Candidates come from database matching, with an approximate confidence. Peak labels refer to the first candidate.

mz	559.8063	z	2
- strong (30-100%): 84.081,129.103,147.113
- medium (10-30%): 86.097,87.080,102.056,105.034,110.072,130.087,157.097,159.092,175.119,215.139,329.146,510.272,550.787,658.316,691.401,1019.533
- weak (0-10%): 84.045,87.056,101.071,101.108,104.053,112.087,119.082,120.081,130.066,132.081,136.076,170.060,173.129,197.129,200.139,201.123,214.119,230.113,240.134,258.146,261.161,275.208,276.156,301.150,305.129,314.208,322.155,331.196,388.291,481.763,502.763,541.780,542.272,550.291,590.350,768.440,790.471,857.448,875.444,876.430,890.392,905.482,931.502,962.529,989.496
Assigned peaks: y1+ at 147.113, y3+ at 388.291, y5+ at 590.350, y6+ at 691.401, y7+ at 790.471, y9++ at 481.763, y10+ at 1019.533, y10++ at 510.272, b2+ at 157.097, b3+ at 214.119, b4+ at 329.146, y1-NH3+ at 130.087, a2+ at 129.103, a4+ at 301.150, internal VT-CO at 173.129, internal VT at 201.123, imm K-NH3 at 84.081, imm L/I at 86.097, imm K at 101.108
Ranked matches:
1. VGGDVTSDKLK	98%
PTMs: none
Theoretical neutral mass: 1117.5979 Da
Share of listed intensity explained: 51%
Backbone bonds with an ion: 8 of 10
Species: Homo sapiens
Neutral mass: 1117.598 Da
Order taken from the database: S7-D8, K9-L10

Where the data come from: Species in the dataset: Homo sapiens and Mus musculus. enzyme=trypsin. Acquired on Q Exactive.